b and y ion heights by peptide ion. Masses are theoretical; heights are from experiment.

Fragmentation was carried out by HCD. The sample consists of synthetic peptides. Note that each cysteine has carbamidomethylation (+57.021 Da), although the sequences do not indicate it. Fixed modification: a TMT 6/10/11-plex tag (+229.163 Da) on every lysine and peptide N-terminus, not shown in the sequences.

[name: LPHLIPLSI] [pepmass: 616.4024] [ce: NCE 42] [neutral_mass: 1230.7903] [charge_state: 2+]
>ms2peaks
(110.071,0.14) "imm(H)"
(132.102,0.03) "y1"
(219.134,0.17) "y2"
(332.218,0.04) "y3"
(343.254,0.72) "b1"
(345.729,0.27) "b4^2"
(402.271,0.03) "b5^2"
(429.271,0.13) "y4"
(440.307,0.25) "b2"
(577.366,1.00) "b3"
(690.450,0.39) "b4"
(803.534,0.09) "b5"
//

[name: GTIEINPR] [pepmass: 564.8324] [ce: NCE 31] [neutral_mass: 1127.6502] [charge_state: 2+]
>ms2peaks
(175.119,0.16) "y1"
(272.172,0.38) "y2"
(287.192,0.09) "b1"
(386.215,0.03) "y3"
(388.239,0.13) "b2"
(499.299,0.67) "y4"
(501.323,0.18) "b3"
(628.341,0.09) "y5"
(630.366,1.00) "b4"
(741.425,0.11) "y6"
(743.450,0.43) "b5"
(842.473,0.11) "y7"
(857.493,0.89) "b6"
(954.546,0.08) "b7"
//

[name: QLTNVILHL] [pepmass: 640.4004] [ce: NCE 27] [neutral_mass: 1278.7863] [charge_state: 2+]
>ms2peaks
(269.161,1.00) "y2"
(358.229,0.04) "b1"
(382.245,0.28) "y3"
(471.313,0.03) "b2"
(495.329,0.05) "y4"
(572.361,0.02) "b3"
(574.853,0.68) "b8^2"
(686.403,0.09) "b4"
(785.472,0.23) "b5"
(898.556,0.35) "b6"
(1011.640,0.54) "b7"
//

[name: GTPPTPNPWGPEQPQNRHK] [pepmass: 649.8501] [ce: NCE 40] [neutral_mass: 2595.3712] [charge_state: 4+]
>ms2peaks
(287.192,0.12) "b1"
(376.276,0.39) "y1"
(388.239,0.73) "b2"
(454.919,0.03) "y9^3"
(485.292,0.07) "b3"
(504.799,0.25) "y6^2"
(513.335,0.18) "y2"
(568.304,0.03) "y12^3"
(568.828,0.23) "y7^2"
(633.349,0.12) "y8^2"
(681.876,0.40) "y9^2"
(683.393,0.57) "b5"
(710.386,1.00) "y10^2"
(780.445,0.05) "b6"
(803.426,0.29) "y11^2"
(851.952,0.32) "y12^2"
(894.488,0.31) "b7"
(1008.590,0.28) "y6"
(1419.765,0.05) "y10"
//

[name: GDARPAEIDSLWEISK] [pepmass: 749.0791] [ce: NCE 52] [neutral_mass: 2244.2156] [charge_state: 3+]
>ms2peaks
(287.192,0.13) "b1"
(315.182,0.08) "b4^2"
(363.708,0.01) "b5^2"
(376.276,0.27) "y1"
(399.227,0.02) "b6^2"
(402.219,1.00) "b2"
(446.260,0.03) "y5^2"
(463.308,0.44) "y2"
(463.748,0.14) "b7^2"
(473.256,0.23) "b3"
(520.290,0.03) "b8^2"
(576.392,0.14) "y3"
(577.804,0.37) "b9^2"
(621.320,0.08) "b10^2"
(629.357,0.08) "b4"
(677.862,0.01) "b11^2"
(705.434,0.07) "y4"
(797.447,0.01) "b6"
(891.514,0.02) "y5"
(926.489,0.11) "b7"
(935.481,0.01) "b15^2"
(1154.600,0.12) "b9"
(1241.632,0.04) "b10"
(1354.716,0.01) "b11"
//

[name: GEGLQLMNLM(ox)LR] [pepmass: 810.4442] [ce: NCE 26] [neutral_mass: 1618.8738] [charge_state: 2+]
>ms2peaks
(175.119,1.00) "y1"
(287.192,0.24) "b1"
(288.203,0.18) "y2"
(416.234,1.00) "b2"
(435.238,0.07) "y3"
(473.256,0.19) "b3"
(662.365,0.22) "y5"
(714.398,0.59) "b5"
(793.406,0.31) "y6"
(827.482,0.53) "b6"
(906.490,0.23) "y7"
(958.523,0.46) "b7"
(1034.549,0.27) "y8"
(1072.566,0.32) "b8"
(1147.633,0.11) "y9"
(1185.650,0.36) "b9"
(1204.654,0.44) "y10"
(1332.685,0.16) "b10"
(1333.697,0.26) "y11"
(1445.769,0.29) "b11"
//

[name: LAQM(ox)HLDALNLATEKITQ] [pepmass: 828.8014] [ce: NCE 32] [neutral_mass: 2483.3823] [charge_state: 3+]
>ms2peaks
(147.076,0.05) "y1"
(248.124,0.06) "y2"
(343.254,0.04) "b1"
(413.726,0.42) "b5^2"
(414.291,0.03) "b2"
(470.268,0.20) "b6^2"
(527.781,0.88) "b7^2"
(542.350,0.07) "b3"
(563.300,1.00) "b8^2"
(619.842,0.44) "b9^2"
(676.863,0.97) "b10^2"
(689.385,0.11) "b4"
(718.466,0.20) "y4"
(733.405,0.48) "b11^2"
(768.924,0.19) "b12^2"
(819.448,0.03) "b13^2"
(826.444,0.08) "b5"
(847.509,0.15) "y5"
(883.969,0.02) "b14^2"
(939.528,0.03) "b6"
(948.556,0.40) "y6"
(1019.593,0.44) "y7"
(1062.598,0.02) "b15^2"
(1119.140,0.02) "b16^2"
(1125.592,0.02) "b8"
(1132.677,0.13) "y8"
(1238.677,0.02) "b9"
(1246.720,0.18) "y9"
(1359.804,0.04) "y10"
(1430.842,0.03) "y11"
(1545.869,0.04) "y12"
//

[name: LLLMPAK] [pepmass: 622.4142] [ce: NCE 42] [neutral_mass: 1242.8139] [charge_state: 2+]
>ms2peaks
(343.254,0.67) "b1"
(376.276,0.36) "y1"
(447.313,0.09) "y2"
(456.338,0.73) "b2"
(544.366,1.00) "y3"
(569.422,0.66) "b3"
(675.406,0.31) "y4"
(700.463,0.25) "b4"
(788.490,0.11) "y5"
(868.553,0.02) "b6"
(901.574,0.08) "y6"
//

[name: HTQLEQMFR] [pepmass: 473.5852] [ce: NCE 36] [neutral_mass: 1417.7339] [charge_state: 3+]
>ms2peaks
(175.119,0.75) "y1"
(184.118,0.36) "b1^2"
(234.642,0.18) "b2^2"
(298.671,0.53) "b3^2"
(322.187,0.27) "y2"
(355.213,0.07) "b4^2"
(367.229,1.00) "b1"
(419.735,0.04) "b5^2"
(453.228,0.42) "y3"
(468.277,0.53) "b2"
(581.286,0.75) "y4"
(596.335,0.57) "b3"
(709.419,0.07) "b4"
(710.329,0.68) "y5"
(823.413,0.43) "y6"
(838.462,0.05) "b5"
(951.472,0.03) "y7"
(966.521,0.02) "b6"
//

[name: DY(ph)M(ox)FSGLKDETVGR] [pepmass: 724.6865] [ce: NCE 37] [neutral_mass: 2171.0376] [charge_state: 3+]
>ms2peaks
(175.119,0.61) "y1"
(232.140,0.27) "y2"
(331.209,0.17) "y3"
(345.197,0.56) "b1"
(432.257,0.43) "y4"
(517.296,0.21) "y7^2"
(561.299,1.00) "y5"
(573.838,0.14) "y8^2"
(588.227,0.17) "b2"
(602.348,0.43) "y9^2"
(645.864,0.24) "y10^2"
(735.262,0.09) "b3"
(748.867,0.06) "b8^2"
(806.380,0.13) "b9^2"
(870.901,0.04) "b10^2"
(914.431,0.05) "y13^2"
(999.470,0.10) "b13^2"
(1026.384,0.03) "b6"
(1033.584,0.04) "y7"
(1203.689,0.03) "y9"
(1290.721,0.03) "y10"
//

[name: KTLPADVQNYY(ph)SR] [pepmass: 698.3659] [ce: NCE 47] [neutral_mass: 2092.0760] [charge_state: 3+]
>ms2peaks
(175.119,0.57) "y1"
(262.151,0.18) "y2"
(294.218,0.40) "b1^2"
(344.742,0.80) "b2^2"
(401.284,0.54) "b3^2"
(449.810,0.06) "b4^2"
(485.328,0.15) "b5^2"
(505.181,0.12) "y3"
(542.842,1.00) "b6^2"
(587.428,0.37) "b1"
(592.376,0.10) "b7^2"
(656.405,0.06) "b8^2"
(668.244,0.18) "y4"
(688.476,0.20) "b2"
(713.427,0.03) "b9^2"
(782.287,0.15) "y5"
(801.560,0.09) "b3"
(1009.414,0.16) "y7"
(1084.677,0.07) "b6"
(1292.531,0.06) "y10"
//

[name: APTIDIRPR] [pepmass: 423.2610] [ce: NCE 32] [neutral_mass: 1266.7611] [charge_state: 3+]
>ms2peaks
(175.119,0.04) "y1"
(214.640,0.01) "y3^2"
(271.182,1.00) "y4^2"
(272.172,0.09) "y2"
(301.207,0.13) "b1"
(484.288,0.06) "y8^2"
(499.308,0.09) "b3"
(541.357,0.02) "y4"
(612.392,0.02) "b4"
(727.419,0.25) "b5"
//

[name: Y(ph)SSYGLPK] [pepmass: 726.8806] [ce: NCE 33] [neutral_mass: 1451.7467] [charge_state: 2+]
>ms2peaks
(376.276,0.10) "y1"
(473.328,1.00) "y2"
(560.232,0.06) "b2"
(586.413,0.07) "y3"
(643.434,0.16) "y4"
(647.264,0.07) "b3"
(806.497,0.06) "y5"
(810.327,0.09) "b4"
(867.349,0.14) "b5"
(893.529,0.06) "y6"
(980.433,0.42) "b6"
(1077.486,0.02) "b7"
//

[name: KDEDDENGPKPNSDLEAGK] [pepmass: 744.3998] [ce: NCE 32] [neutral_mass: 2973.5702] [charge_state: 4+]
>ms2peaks
(351.731,0.60) "b2^2"
(376.276,0.10) "y1"
(416.252,0.10) "b3^2"
(433.297,0.70) "y2"
(473.766,0.90) "b4^2"
(474.764,0.10) "y7^2"
(504.334,0.90) "y3"
(531.279,1.00) "b5^2"
(531.785,0.60) "y8^2"
(580.311,0.10) "y9^2"
(595.801,0.30) "b6^2"
(605.995,0.40) "b10^3"
(633.377,0.60) "y4"
(652.822,0.30) "b7^2"
(676.360,0.10) "b12^3"
(677.025,0.10) "y15^3"
(681.333,0.20) "b8^2"
(705.370,0.10) "b13^3"
(743.713,1.00) "b14^3"
(746.461,0.60) "y5"
(781.407,0.30) "b15^3"
(807.467,0.20) "y11^2"
(824.422,0.40) "b16^3"
(835.978,0.20) "y12^2"
(848.101,0.20) "b17^3"
(892.999,0.20) "y13^2"
(908.488,0.20) "b10^2"
(948.520,0.10) "y7"
(957.520,0.30) "y14^2"
(1015.034,0.20) "y15^2"
(1159.616,0.30) "y9"
//